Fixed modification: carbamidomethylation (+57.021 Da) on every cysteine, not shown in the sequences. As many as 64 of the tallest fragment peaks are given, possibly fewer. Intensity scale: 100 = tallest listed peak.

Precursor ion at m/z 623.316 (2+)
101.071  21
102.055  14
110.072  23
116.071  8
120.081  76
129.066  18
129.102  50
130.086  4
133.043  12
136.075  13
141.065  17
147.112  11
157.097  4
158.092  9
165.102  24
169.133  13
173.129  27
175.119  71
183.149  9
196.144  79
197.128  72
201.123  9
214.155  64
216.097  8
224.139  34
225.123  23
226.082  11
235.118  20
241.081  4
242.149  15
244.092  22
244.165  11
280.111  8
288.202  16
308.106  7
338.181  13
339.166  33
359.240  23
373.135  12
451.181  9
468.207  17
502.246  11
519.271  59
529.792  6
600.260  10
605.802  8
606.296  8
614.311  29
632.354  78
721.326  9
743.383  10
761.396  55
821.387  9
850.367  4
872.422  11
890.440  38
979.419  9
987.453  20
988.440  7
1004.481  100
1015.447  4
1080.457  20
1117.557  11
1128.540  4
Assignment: QLNEELCALR, 99%
Formula: C51H88N16O18S; Calculated mass: 1244.6183 Da; Intensity explained: 58%; Protein's organism: Homo sapiens
Assignments: a1+ (101.071) | immonium E (102.055) | immonium C(cam) (133.043) | y1-NH3+ (158.092) | y1+ (175.119) | a2+ (214.155) | int(NE-CO) (216.097) | b2-H2O+ (224.139) | b2-NH3+ (225.123) | int(NE-H2O) (226.082) | b2+ (242.149) | int(NE) (244.092) | y2+ (288.202) | b3-H2O+ (338.181) | b3-NH3+ (339.166) | y3+ (359.240) | int(NEE) (373.135) | b4-NH3+ (468.207) | y4-NH3+ (502.246) | y4+ (519.271) | parent-H2O++ (614.311) | y5+ (632.354) | y6-H2O+ (743.383) | y6+ (761.396) | y7-H2O+ (872.422) | y7+ (890.440) | y8-NH3+ (987.453) | y8+ (1004.481) | y9+ (1117.557)

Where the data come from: The sample comes from Homo sapiens. Recorded for this sample: strain: ZR-75-1; material: cultured breast cancer cells; health: breast carcinoma cell line; method: label-free LC-MS/MS, Q Exactive. Protease for the digest: trypsin. Fragmentation | HCD.